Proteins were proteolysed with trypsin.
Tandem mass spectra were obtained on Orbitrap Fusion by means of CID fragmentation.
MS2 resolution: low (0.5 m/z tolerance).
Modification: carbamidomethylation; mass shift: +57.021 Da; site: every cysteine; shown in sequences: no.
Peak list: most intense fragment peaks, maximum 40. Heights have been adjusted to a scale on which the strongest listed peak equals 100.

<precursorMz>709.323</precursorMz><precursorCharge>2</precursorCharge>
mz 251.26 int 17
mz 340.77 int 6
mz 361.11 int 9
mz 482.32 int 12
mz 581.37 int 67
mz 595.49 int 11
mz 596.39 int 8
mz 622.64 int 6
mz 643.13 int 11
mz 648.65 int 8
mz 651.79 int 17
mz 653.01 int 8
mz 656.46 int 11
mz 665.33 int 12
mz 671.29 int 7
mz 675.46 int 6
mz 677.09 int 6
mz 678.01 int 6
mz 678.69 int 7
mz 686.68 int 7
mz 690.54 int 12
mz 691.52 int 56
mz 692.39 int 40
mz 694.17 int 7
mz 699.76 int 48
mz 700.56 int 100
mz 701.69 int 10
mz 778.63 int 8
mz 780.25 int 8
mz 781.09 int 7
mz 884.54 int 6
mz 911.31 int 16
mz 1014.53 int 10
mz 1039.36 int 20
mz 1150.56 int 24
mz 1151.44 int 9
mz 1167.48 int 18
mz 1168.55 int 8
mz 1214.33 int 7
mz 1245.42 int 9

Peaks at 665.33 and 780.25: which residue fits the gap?
Here the gap is 114.92, a match for aspartate (D) with its residue mass of 115.03.

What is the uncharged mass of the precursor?
1416.631 Da, found by subtracting 1.00728 from the m/z and multiplying the difference by 2.

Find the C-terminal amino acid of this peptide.
Residue: lysine (K).

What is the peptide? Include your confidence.
HLQQMDMESNGK (prob. 99%)

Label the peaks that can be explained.
251.26 b2 | 361.11 b3-H2O | 665.33 y6 | 700.56 p-H2O(2+) | 780.25 y7 | 884.54 b7 | 911.31 y8 | 1039.36 y9 | 1167.48 y10 | 1168.55 y10 isotope | 1214.33 b10